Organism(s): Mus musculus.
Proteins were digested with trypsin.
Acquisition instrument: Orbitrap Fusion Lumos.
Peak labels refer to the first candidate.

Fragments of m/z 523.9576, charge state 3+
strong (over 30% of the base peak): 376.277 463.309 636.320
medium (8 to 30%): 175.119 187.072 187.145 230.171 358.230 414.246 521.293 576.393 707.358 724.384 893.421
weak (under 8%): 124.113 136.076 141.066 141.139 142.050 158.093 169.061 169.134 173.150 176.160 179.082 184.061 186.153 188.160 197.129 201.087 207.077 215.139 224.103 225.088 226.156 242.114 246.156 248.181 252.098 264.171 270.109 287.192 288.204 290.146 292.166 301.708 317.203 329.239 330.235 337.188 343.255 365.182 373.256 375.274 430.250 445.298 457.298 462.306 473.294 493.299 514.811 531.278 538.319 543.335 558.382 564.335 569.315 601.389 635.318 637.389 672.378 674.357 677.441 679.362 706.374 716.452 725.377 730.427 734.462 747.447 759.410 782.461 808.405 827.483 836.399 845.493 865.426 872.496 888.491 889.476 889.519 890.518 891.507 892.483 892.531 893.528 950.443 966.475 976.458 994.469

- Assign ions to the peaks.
    376.28 y1+ +K(tmt)
  463.31 y2+ +S
  576.39 y3+ +L
  677.44 y4+ +T
  734.46 y5+ +G
  287.19 b1+ +(tmt)-G
  358.23 b2+ +A
  521.29 b3+ +Y
  636.32 b4+ +D
  707.36 b5+ +A
  836.40 b6+ +Q(deam)
  893.42 b7+ +G
  994.47 b8+ +T
  445.30 y2-H2O+
  558.38 y3-H2O+
  716.45 y5-H2O+
  845.49 y6-H2O+
  976.46 b8-H2O+
  330.24 a2+
  493.30 a3+
  679.36 a5+
  808.41 a6+
  865.43 a7+
  966.48 a8+
  187.07 int DA
  187.15 int TL-CO
  197.13 int TL-H2O
  201.09 int AQ(deam)
  215.14 int TL
  136.08 Y immonium
  230.17 tag ion

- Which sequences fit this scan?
  (tmt)-GAYDAQ(deam)GTLSK(tmt)
Assignment confidence: 99%

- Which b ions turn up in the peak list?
  b1, b2, b3, b4, b5, b6, b7 and b8.

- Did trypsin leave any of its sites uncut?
  The peptide contains none.